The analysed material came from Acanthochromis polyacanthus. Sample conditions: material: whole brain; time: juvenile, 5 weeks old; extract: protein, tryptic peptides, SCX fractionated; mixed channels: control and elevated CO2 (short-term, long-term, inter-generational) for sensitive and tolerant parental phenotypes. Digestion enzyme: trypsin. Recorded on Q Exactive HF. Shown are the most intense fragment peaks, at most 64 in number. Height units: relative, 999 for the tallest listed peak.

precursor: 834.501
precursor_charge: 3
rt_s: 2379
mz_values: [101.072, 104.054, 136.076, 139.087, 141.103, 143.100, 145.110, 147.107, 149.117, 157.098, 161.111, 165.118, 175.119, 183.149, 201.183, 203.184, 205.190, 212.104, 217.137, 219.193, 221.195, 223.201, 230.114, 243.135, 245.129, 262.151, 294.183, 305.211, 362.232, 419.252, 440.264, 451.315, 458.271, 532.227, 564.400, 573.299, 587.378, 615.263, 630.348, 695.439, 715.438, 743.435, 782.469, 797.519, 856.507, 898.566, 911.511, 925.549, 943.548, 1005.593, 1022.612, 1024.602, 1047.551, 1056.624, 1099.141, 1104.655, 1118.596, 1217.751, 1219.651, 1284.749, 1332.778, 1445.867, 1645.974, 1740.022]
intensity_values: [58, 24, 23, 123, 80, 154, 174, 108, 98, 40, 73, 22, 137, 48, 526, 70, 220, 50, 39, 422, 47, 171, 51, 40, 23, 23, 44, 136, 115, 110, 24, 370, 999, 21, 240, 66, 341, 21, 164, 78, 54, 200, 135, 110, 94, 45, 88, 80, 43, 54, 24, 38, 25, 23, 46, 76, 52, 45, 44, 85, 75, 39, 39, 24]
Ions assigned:
y1: 175.119
y2: 262.151
y4: 458.271
y5: 573.299
y6: 1005.593
y7: 1104.655
y8: 1217.751
y9: 1332.778
y10: 1445.867
y12: 1645.974
b1: 362.232
b2: 419.252
b4: 630.348
b5: 743.435
b6: 856.507
b7: 943.548
b8: 1056.624
b10: 1284.749
b14²⁺: 1022.612
y2-NH3: 245.129
y4-H2O: 440.264
b7-H2O: 925.549
a5: 715.438
tag ion: 305.211
First choice: (+304.21)-GGPNIISLIDIVK(+304.21)DPVSR, 50% or (+304.21)-GGPNIISLLDIVK(+304.21)DPVSR, 50%
Mass alone cannot separate the I and L versions.